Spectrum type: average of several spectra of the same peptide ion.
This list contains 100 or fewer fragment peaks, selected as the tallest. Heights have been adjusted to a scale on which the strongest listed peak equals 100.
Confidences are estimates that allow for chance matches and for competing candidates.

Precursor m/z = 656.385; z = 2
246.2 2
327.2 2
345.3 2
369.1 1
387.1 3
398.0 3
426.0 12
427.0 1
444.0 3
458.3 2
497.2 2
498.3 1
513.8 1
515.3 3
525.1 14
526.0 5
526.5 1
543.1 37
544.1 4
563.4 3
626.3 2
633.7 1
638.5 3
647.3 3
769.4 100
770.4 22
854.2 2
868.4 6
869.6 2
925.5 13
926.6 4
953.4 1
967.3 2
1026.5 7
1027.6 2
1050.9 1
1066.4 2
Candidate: ADVTGVPTLLVAR (confident)
Modifications: none | Molecular formula: C58H102N16O18 | Monoisotopic mass: 1310.7558 Da | Intensity explained: 93% | Bond coverage: 8 of 12 | Taxon: Escherichia coli | Order not fixed by the main ion series: A1-D2, P7-L9, A12-R13
What each peak is: 327.2: y3-H2O, 345.3: y3, 387.1: b4, 426.0: b5-H2O, 427.0: b5-H2O 13C, 444.0: b5, 458.3: y4, 515.3: a6, 525.1: b6-H2O, 526.0: b6-H2O 13C, 543.1: b6, 544.1: b6 13C, 563.4: y11^2, 647.3: precursor-H2O^2, 769.4: y7, 770.4: y7 13C, 868.4: y8, 869.6: y8 13C, 925.5: y9, 926.6: y9 13C, 967.3: b10, 1026.5: y10, 1027.6: y10 13C, 1066.4: b11

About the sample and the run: The sample derives from Escherichia coli. Ion dissociation was performed by CID. Fragment m/z values are accurate only to about 0.5.